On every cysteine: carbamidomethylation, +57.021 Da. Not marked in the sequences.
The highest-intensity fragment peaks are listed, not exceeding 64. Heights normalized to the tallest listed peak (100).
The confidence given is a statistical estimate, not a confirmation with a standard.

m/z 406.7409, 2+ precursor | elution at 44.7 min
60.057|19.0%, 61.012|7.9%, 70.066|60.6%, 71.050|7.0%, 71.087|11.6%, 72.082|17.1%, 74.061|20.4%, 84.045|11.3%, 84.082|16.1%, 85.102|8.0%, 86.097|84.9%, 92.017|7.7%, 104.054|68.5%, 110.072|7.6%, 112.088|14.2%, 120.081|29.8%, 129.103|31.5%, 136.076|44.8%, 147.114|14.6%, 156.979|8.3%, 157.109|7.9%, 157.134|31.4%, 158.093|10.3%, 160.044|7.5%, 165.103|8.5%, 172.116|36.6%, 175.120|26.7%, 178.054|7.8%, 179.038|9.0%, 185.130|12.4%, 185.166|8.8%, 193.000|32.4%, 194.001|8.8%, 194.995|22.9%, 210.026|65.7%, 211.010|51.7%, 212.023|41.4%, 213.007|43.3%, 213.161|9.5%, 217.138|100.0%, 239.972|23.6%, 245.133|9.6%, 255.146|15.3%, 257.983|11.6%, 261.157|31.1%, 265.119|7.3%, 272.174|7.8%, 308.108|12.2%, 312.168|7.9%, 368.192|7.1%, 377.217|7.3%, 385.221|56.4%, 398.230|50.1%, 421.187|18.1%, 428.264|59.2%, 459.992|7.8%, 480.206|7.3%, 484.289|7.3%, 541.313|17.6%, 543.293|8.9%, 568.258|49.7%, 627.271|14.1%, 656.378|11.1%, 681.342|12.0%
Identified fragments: 175.120 (y1), 272.174 (y2), 428.264 (y4), 543.293 (y5), 656.378 (y6), 385.221 (b3), 484.289 (b4), 541.313 (b5), 157.109 (y1-H2O), 158.093 (y1-NH3), 255.146 (y2-NH3), 312.168 (y3-NH3), 368.192 (b3-NH3), 398.230 (p-NH3(2+)), 70.066 (immonium P), 72.082 (immonium V), 86.097 (immonium L/I), 112.088 (immonium R-NH3)
Proposed peptide: RIDVGPR (confidence 0.99)
Monoisotopic mass: 811.4664 Da
Mass error: +1.0 ppm
Explained intensity: 31%
Cleavages seen: 6 of 6
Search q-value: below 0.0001
Precursor neutral mass: 811.467 Da

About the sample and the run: Proteins were digested with trypsin. MS used: Q Exactive.